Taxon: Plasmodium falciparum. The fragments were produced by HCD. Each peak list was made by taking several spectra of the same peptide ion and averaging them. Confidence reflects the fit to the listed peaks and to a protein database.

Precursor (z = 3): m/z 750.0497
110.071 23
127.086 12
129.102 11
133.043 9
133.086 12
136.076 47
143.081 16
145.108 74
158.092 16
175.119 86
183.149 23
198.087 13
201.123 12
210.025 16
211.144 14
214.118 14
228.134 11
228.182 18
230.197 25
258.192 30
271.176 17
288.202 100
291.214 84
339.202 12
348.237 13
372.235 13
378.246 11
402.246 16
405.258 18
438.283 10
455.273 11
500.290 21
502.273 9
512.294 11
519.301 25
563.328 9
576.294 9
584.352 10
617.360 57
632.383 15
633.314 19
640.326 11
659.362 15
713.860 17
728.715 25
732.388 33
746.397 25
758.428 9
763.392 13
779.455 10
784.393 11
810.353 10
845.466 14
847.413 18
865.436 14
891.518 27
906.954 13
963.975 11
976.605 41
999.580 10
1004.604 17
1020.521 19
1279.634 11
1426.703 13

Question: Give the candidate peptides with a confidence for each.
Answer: [+144.1021]-LNM[+15.9949]GFVFC[+57.0215]K[+144.1021]DDLSEIR [very strong, 99%]

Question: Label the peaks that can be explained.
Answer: 288.202 y2 | 175.119 y1 | 145.108 intact tag | 617.360 y5 | 732.388 y6 | 258.192 b1 | 230.197 a1 | 728.715 precursor-CH4SO+++ | 847.413 y7 | 713.860 y10++ | 271.176 y2-NH3 | 158.092 y1-NH3 | 659.362 b5-CH4SO | 865.436 y13++ | 1426.703 y10 | 372.235 b2 | 763.392 y11++ | 512.294 b4-CH4SO | 455.273 b3-CH4SO | 640.326 y9++ | 1279.634 y9 | 758.428 b6-CH4SO | 133.043 C(cam) immonium | 576.294 b4

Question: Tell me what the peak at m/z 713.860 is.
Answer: m/z 713.860 is due to y10++, that is, the last 10 residues (FCKDDLSEIR), charge 2+.

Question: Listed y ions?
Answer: y1, y2, y5, y6, y7, y9, y10, y11 and y13.